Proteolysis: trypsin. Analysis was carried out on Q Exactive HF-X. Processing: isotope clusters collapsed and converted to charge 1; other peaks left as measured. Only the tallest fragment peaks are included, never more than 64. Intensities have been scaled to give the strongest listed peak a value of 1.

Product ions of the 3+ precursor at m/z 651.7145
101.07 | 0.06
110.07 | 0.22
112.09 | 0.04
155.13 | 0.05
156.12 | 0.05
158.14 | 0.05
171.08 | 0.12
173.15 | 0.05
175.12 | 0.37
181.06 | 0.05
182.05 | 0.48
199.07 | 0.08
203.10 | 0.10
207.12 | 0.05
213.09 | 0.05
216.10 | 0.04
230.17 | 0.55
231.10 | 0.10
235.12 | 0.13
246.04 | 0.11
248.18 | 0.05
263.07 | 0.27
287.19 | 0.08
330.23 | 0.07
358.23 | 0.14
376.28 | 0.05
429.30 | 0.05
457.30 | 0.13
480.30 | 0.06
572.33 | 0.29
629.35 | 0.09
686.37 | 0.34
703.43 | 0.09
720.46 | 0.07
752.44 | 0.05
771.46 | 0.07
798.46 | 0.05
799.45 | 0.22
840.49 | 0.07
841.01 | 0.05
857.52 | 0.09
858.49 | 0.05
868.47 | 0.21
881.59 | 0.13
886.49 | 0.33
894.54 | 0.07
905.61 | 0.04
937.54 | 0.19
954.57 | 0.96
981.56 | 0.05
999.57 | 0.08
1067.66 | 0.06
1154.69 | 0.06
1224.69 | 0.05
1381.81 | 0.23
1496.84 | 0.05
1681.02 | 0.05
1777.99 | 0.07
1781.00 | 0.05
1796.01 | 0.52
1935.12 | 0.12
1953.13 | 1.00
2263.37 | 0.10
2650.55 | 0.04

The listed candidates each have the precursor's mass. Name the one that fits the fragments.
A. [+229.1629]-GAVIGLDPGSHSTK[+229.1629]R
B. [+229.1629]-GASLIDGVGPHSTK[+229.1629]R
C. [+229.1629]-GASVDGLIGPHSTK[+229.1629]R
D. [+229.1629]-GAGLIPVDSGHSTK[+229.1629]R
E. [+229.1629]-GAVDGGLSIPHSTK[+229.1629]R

E fits best.

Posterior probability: 99%
Assignments: {"175.12": "y1", "720.46": "y4", "857.52": "y5", "954.57": "y6", "1067.66": "y7", "1154.69": "y8", "1381.81": "y11", "1496.84": "y12", "798.46": "y13^2", "287.19": "b1", "358.23": "b2", "457.30": "b3", "572.33": "b4", "629.35": "b5", "686.37": "b6", "799.45": "b7", "886.49": "b8", "999.57": "b9", "703.43": "y4-NH3", "840.49": "y5-NH3", "937.54": "y6-NH3", "868.47": "b8-H2O", "981.56": "b9-H2O", "330.23": "a2", "429.30": "a3", "771.46": "a7", "858.49": "a8", "1953.13": "precursor", "207.12": "internal PH-CO", "235.12": "internal PH", "110.07": "immonium H", "112.09": "immonium R-NH3", "230.17": "tag ion"}